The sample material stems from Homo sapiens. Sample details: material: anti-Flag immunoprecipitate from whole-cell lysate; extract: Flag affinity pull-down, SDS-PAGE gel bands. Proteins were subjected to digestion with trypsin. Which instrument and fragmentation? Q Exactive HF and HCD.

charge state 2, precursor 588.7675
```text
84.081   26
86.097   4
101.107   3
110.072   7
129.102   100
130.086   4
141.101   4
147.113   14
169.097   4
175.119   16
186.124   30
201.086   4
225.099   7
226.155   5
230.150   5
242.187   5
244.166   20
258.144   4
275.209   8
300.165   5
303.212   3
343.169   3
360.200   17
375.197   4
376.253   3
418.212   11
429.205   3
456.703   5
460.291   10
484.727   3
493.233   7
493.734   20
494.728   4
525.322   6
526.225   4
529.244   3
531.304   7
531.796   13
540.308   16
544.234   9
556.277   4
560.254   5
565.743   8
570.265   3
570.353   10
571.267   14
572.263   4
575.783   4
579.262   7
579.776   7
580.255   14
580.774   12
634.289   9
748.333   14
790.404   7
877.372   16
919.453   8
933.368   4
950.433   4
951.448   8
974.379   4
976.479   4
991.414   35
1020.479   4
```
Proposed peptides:
#1 GKNENSEC[Propionamide]PK 99%
Modified residues: propionamide on C8 | Chemical formula: C46H77N15O19S | Theoretical neutral mass: 1175.5241 Da | Intensity explained: 52% | Bond coverage: 8 of 9 | From protein: RNA-binding protein 28 (RBM28, Q9NW13) | Taxon: Homo sapiens
Fragment assignments:
K-NH3 immonium	84.081
K immonium	101.107
y1-H2O	129.102
y1-NH3	130.086
y1	147.113
b2-NH3	169.097
b2	186.124
y2-H2O	226.155
y2	244.166
b3	300.165
y3	418.212
b4	429.205
b5-NH3	526.225
y4-H2O	529.244
y9++	560.254
parent-NH3++	580.255
y5	634.289
y6	748.333
y7	877.372
b8	933.368
y8-NH3	974.379
y8	991.414